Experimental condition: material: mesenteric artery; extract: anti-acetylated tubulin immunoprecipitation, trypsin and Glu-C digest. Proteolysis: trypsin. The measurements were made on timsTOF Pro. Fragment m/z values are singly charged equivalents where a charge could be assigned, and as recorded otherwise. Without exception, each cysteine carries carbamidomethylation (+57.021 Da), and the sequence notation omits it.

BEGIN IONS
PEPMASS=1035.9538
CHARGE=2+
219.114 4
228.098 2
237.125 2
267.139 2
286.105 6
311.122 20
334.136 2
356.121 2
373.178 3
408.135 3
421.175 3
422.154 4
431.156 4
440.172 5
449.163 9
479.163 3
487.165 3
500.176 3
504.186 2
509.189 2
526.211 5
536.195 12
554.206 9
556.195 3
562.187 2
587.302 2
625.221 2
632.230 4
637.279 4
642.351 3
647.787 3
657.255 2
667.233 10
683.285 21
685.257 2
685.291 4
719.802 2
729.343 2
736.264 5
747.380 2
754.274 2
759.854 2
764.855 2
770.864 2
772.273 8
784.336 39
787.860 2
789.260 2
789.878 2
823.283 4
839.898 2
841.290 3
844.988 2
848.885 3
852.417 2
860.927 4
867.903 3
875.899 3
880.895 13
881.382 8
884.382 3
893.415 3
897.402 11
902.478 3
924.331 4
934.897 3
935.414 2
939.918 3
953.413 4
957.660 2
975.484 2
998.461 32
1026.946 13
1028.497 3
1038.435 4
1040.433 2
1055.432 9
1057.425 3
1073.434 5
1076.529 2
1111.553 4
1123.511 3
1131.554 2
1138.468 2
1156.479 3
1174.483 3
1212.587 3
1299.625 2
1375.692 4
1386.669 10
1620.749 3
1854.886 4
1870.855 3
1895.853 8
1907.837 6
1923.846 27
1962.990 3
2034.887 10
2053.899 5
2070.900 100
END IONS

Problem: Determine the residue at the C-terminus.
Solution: Glutamate, symbol E.

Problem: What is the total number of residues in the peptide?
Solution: Length: 18 residues.

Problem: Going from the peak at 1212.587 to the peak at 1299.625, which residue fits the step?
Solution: Gap of 87.038 observed, consistent with residue mass 87.032 for serine (S).

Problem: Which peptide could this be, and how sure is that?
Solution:
* DSTYSMSSTLTLTKDEYE, 99%

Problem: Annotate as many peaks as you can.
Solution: 286.11 -> b3-18; 311.12 -> y2; 422.15 -> y3-18; 440.17 -> y3; 449.16 -> b4-18; 526.21 -> a5; 536.20 -> b5-18; 554.21 -> b5; 657.26 -> a6; 667.23 -> b6-18; 683.29 -> y5; 685.26 -> b6; 754.27 -> b7-18; 772.27 -> b7; 784.34 -> y6; 841.29 -> b8-18; 875.90 -> y15-17(2+); 880.90 -> b16(2+); 953.41 -> b17-18(2+); 998.46 -> y8; 1026.95 -> precursor-18(2+); 1055.43 -> b10-18; 1073.43 -> b10; 1111.55 -> y9; 1156.48 -> b11-18; 1174.48 -> b11; 1212.59 -> y10; 1299.63 -> y11; 1386.67 -> y12; 1895.85 -> a17; 1923.85 -> b17; 2070.90 -> precursor

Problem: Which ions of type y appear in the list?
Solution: y2, y3, y5, y6, y8, y9, y10, y11 and y12.

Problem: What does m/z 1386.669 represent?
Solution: It is y12 at m/z 1386.669: the last 12 residues (SSTLTLTKDEYE), charge 1+.